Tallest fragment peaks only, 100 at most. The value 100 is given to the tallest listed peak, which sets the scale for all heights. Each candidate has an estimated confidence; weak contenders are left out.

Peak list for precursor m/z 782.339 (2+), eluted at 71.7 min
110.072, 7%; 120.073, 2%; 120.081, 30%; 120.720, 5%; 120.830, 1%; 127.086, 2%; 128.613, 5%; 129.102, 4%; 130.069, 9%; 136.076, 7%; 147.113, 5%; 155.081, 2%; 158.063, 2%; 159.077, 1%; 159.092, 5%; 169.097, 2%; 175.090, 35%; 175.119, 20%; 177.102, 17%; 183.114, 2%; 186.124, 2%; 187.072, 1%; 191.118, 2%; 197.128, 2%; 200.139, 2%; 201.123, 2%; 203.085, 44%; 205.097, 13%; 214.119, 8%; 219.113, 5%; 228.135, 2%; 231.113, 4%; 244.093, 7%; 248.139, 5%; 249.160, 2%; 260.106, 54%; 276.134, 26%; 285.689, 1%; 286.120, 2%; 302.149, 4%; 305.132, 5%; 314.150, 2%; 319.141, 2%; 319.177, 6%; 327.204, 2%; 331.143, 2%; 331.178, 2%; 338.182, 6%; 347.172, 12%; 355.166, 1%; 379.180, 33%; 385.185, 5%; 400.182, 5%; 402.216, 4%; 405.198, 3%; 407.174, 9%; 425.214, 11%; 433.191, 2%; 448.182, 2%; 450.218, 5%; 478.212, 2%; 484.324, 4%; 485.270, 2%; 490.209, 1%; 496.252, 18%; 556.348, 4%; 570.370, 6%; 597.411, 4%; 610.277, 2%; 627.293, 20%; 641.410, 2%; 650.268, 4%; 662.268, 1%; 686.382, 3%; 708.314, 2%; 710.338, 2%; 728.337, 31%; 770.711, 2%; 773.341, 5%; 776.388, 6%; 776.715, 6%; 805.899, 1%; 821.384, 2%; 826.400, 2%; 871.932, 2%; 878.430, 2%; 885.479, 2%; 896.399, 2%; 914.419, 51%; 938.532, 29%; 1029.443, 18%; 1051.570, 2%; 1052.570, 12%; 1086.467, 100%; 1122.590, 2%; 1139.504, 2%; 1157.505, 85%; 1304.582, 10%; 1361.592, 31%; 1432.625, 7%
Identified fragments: 175.12 = y1; 338.18 = y2; 425.21 = y3; 496.25 = y4; 627.29 = y5; 728.34 = y6; 914.42 = y7; 1029.44 = y8; 1086.47 = y9; 1157.51 = y10; 1304.58 = y11; 1361.59 = y12; 1432.63 = y13; 203.09 = b2; 260.11 = b3; 407.17 = b4; 478.21 = b5; 1139.50 = y10-18; 175.09 = a2; 379.18 = a4; 450.22 = a5; 773.34 = parent-18^2+; 159.08 = internal AS; 177.10 = internal GF-28; 191.12 = internal FA-28; 205.10 = internal GF; 219.11 = internal FA; 244.09 = internal AGD; 276.13 = internal AGF; 347.17 = internal AGFA; 490.21 = internal WTMA; 120.08 = imm(F); 136.08 = imm(Y); 159.09 = imm(W)
Possible identities:
* MAGFAGDWTMASYR	confident, 99%
Mods: none
Monoisotopic mass: 1562.6646 Da
Share of listed intensity explained: 76%
Backbone bonds with an ion: 13 of 13
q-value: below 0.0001
Organism: Paracoccus denitrificans
Order taken from the database: none
Likely also present: LGNDLNPEDLPVIR, charge 2, m/z 782.92; its peaks: 400.18 = b4; 484.32 = y4; 597.41 = y5; 938.53 = y8; 1052.57 = y9

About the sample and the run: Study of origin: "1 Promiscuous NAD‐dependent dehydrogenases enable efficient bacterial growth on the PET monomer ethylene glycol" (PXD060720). Sample species: Paracoccus denitrificans SD1. Sample details: material: cells. Proteolysis was carried out with trypsin. Data were collected with HCD fragmentation on Orbitrap Exploris 480.